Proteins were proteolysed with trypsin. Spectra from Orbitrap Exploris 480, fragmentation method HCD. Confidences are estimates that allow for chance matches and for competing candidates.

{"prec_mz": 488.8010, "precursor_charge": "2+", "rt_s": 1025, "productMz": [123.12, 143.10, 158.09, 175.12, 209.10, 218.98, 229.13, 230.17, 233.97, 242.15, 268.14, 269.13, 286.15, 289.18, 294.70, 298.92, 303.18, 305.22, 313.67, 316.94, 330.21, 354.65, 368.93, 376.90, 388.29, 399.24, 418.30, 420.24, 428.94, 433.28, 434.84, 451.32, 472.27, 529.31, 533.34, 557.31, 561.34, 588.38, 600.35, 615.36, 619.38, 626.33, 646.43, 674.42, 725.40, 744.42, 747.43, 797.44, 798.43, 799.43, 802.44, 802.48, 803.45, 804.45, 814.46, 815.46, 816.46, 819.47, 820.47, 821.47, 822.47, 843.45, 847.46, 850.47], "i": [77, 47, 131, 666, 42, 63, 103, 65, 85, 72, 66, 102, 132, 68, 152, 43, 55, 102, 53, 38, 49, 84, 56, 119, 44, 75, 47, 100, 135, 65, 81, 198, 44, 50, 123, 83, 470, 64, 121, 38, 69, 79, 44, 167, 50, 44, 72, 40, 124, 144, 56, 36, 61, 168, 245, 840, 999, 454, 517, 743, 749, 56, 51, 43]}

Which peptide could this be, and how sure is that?
[TMTpro]-GAGALQR 95%

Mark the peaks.
175.12 is y1 | 303.18 is y2 | 615.36 is y6 | 433.28 is b2 | 561.34 is b4 | 674.42 is b5 | 802.48 is b6 | 158.09 is y1-NH3 | 286.15 is y2-NH3 | 399.24 is y3-NH3 | 533.34 is a4 | 646.43 is a5 | 305.22 is whole tag

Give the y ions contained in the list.
y1, y2 and y6.

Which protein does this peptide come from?
Arf-GAP with GTPase, ANK repeat and PH domain-containing protein 2 (Agap2, Q3UHD9), residues 4 to 10.

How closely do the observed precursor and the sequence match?
Theoretical m/z = 488.7966, thus error = +9.0 ppm.